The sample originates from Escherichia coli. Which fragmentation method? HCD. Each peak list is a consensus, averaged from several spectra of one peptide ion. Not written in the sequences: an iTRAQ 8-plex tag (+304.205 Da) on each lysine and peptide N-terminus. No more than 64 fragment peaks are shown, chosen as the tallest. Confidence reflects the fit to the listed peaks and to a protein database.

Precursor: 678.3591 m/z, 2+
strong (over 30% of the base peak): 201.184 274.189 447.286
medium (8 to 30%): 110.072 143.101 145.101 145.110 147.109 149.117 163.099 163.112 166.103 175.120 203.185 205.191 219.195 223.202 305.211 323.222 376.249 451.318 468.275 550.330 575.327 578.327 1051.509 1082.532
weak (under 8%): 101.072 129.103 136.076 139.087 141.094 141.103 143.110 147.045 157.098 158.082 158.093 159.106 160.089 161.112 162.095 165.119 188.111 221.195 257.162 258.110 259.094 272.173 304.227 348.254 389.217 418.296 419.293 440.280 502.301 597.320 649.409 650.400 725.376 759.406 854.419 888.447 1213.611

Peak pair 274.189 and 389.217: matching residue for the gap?
A difference of 115.028 is observed; it matches aspartate (D), residue mass 115.027.

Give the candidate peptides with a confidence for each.
YEQEIDVR
Confidence: 0.99

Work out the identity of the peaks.
- 101.072: immonium Q
- 136.076: immonium Y
- 158.093: y1-NH3
- 175.120: y1
- 257.162: y2-NH3
- 274.189: y2
- 305.211: tag ion
- 389.217: y3
- 440.280: a1
- 468.275: b1
- 502.301: y4
- 597.320: b2
- 725.376: b3
- 759.406: y6
- 854.419: b4
- 888.447: y7
- 1082.532: b6

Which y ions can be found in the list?
y1, y2, y3, y4, y6 and y7.